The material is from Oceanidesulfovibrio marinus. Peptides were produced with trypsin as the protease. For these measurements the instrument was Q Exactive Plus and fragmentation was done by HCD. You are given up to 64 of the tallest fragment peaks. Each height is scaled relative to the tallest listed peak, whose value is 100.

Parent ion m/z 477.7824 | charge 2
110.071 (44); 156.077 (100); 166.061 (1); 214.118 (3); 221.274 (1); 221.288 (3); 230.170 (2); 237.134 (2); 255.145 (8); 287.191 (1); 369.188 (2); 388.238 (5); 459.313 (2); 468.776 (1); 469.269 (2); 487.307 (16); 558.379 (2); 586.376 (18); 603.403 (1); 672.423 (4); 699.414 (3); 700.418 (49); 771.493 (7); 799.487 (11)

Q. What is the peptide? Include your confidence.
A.
* (+229.16)-GTVVNVH (prob. 0.99)

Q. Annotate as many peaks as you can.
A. y_1 (156.077), y_2 (255.145), y_3 (369.188), b_1 (287.191), b_2 (388.238), b_3 (487.307), b_4 (586.376), b_5 (700.418), b_6 (799.487), y_2-H2O (237.134), a_3 (459.313), a_4 (558.379), a_5 (672.423), a_6 (771.493), parent-H2O++ (468.776), parent-NH3++ (469.269), internal VN (214.118), imm(H) (110.071), whole tag (230.170)

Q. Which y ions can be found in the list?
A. y1, y2 and y3.

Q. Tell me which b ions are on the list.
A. b1, b2, b3, b4, b5 and b6.